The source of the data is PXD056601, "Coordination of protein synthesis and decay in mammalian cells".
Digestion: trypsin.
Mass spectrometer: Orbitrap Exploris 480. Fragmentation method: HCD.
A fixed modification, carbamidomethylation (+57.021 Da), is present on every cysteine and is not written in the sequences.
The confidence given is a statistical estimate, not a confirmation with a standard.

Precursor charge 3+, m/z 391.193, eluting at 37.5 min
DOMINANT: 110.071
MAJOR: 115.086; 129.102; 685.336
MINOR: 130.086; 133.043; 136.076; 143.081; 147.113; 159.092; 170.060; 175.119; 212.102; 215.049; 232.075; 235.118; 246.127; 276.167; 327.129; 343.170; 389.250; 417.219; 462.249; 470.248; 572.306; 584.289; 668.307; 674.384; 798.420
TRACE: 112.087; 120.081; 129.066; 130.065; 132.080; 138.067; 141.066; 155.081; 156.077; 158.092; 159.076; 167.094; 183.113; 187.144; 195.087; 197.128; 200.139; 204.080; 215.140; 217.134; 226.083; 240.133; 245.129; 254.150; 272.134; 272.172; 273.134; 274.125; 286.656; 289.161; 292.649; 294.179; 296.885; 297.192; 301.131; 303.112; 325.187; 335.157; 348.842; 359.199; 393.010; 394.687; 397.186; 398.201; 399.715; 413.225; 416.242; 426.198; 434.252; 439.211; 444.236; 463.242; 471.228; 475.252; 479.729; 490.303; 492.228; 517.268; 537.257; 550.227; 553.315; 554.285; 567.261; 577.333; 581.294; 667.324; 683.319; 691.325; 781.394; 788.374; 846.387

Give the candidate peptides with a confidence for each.
* AAACLTNGHTR (99%)

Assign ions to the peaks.
imm. H at 110.071; imm. R-NH3 at 112.087; a(2) at 115.086; imm. C(cam) at 133.043; b(2) at 143.081; y(1)-NH3 at 158.092; internal-GH-CO at 167.094; y(1) at 175.119; internal-LT-CO at 187.144; internal-GH at 195.087; internal-LT-H2O at 197.128; internal-AC-CO at 204.080; internal-LT at 215.140; internal-AC at 232.075; y(2) at 276.167; y(5)²⁺ at 292.649; internal-AAC at 303.112; y(6)²⁺ at 343.170; y(7)²⁺ at 399.715; y(3) at 413.225; y(4) at 470.248; y(8)²⁺ at 479.729; y(5)-NH3 at 567.261; y(5) at 584.289; y(6)-H2O at 667.324; y(6)-NH3 at 668.307; y(6) at 685.336; y(7)-NH3 at 781.394; y(7) at 798.420

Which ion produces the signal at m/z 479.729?
m/z 479.729 is identified as y(8)²⁺, representing the last 8 residues (CLTNGHTR), charge 2+.

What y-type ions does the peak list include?
y1, y2, y3, y4, y5, y6, y7 and y8.

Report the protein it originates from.
Ceramide synthase 4 (Cers4, Q9D6J1), residues 381 to 391.

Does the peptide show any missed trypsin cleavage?
Count: 0.